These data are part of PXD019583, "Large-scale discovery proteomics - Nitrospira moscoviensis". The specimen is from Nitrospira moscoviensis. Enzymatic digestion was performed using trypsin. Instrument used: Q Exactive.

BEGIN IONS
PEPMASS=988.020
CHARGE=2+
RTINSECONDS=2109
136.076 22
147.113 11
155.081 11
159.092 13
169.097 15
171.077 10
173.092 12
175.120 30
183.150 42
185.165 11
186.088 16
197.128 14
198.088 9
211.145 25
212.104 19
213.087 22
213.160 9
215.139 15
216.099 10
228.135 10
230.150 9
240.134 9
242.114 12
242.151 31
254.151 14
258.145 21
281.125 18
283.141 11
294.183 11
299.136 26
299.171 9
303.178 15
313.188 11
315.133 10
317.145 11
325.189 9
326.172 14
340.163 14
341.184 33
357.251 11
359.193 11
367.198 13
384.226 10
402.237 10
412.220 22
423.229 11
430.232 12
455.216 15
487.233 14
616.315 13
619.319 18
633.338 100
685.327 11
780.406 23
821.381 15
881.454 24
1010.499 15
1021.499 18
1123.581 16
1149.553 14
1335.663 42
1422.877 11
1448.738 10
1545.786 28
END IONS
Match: SGITAPLPDIETFPNQFK, probability 0.99
Mods: none
Share of listed intensity explained: 43%
Cleavages seen: 12 of 17
Order not shown by the fragments: S1-I3, P8-D9, P14-Q16
Identified fragments:
y1	147.113
a3	230.150
b3-18	240.134
b3	258.145
y2	294.183
int. LPD	326.172
int. PNQ	340.163
b4-18	341.184
b4	359.193
a5	402.237
b5-18	412.220
b5	430.232
int. PDIE	455.216
int. FPNQ	487.233
y5-17	616.315
y5	633.338
y6	780.406
y7	881.454
y8	1010.499
y9	1123.581
y11	1335.663
y12	1448.738
y13	1545.786